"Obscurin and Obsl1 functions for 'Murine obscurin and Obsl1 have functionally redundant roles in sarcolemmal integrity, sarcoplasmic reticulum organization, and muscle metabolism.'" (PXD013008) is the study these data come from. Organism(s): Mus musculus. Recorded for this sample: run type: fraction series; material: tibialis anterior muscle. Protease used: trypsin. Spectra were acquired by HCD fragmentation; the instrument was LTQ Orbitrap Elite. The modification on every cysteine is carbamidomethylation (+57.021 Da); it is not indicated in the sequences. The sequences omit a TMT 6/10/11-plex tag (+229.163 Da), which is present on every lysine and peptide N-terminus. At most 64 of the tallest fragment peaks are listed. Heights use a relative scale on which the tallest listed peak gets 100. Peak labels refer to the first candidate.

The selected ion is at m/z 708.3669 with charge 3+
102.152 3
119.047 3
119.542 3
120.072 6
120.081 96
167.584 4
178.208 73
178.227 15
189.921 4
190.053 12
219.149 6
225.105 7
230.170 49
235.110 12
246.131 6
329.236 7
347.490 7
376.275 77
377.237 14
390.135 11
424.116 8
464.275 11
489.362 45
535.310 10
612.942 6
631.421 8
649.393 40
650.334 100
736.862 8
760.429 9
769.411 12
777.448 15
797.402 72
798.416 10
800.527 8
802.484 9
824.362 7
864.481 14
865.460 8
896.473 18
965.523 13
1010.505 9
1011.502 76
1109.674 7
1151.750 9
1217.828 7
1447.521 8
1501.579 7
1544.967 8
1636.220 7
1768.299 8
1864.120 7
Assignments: 376.275 y1+; 489.362 y2+; 649.393 y3+; 777.448 y4+; 864.481 y5+; 965.523 y6+; 377.237 b1+; 464.275 b2+; 535.310 b3+; 650.334 b4+; 797.402 b5+; 896.473 b6+; 1011.502 b7+; 760.429 y4-NH3+; 769.411 a5+; 120.081 imm. F; 230.170 cleaved tag
Likeliest peptide: FSADFVDFTSQCLK (very high)
Mods: only the fixed ones
Precursor mass error: -1.0 ppm
Explained intensity: 67%
Bonds covered: 13 of 13
Source protein: Dual specificity mitogen-activated protein kinase kinase 6 (Map2k6, P70236)
Measured neutral mass: 2122.079 Da
Order not fixed by the main ion series: none